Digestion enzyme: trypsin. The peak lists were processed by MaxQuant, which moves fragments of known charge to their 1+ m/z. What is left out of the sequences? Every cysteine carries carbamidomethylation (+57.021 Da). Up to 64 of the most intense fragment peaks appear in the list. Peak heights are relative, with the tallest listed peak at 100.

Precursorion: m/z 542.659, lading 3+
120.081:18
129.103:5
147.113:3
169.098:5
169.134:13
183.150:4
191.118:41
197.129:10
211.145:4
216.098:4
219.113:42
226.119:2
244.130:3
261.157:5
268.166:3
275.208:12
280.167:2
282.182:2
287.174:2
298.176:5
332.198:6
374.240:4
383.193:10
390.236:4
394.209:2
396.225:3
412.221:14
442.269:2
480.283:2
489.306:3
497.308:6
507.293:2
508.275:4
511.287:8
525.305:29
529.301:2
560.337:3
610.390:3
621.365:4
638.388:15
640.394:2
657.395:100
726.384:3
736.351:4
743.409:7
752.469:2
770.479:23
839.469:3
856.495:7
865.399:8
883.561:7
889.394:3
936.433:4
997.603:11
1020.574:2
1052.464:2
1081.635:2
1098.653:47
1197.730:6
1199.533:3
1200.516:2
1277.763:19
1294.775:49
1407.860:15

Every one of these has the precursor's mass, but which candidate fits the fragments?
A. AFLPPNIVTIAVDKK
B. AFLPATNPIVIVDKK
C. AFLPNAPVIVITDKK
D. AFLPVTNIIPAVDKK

D: AFLPVTNIIPAVDKK. How many b and y ions does each candidate match? 10 for A, 9 for B, 8 for C and 17 for D.

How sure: confident, 99%
Interpreted peaks: 657.40 [y6], 1294.78 [y12], 1098.65 [y10], 219.11 [b2], 191.12 [a2], 525.31 [internal-PVTNI], 770.48 [y7], 120.08 [imm(F)], 1407.86 [y13], 638.39 [internal-PVTNII], 412.22 [internal-PVTN], 169.13 [internal-PV-CO], 275.21 [y2], 997.60 [y9], 383.19 [internal-PAVD], 197.13 [internal-PV], 511.29 [internal-PAVDK], 856.50 [b8], 883.56 [y8], 743.41 [b7], 1197.73 [y11], 332.20 [b3], 298.18 [internal-PVT], 169.10 [internal-PA], 129.10 [y1-H2O], 390.24 [y3], 216.10 [internal-TN], 183.15 [internal-LP-CO], 211.15 [internal-LP], 244.13 [internal-DK], 489.31 [y4], 560.34 [y5], 147.11 [y1], 268.17 [internal-PAV], 726.38 [b7-NH3], 839.47 [b8-NH3], 280.17 [internal-PVT-H2O], 282.18 [internal-IPA], 1081.64 [y10-NH3], 442.27 [internal-TNII], 752.47 [y7-H2O]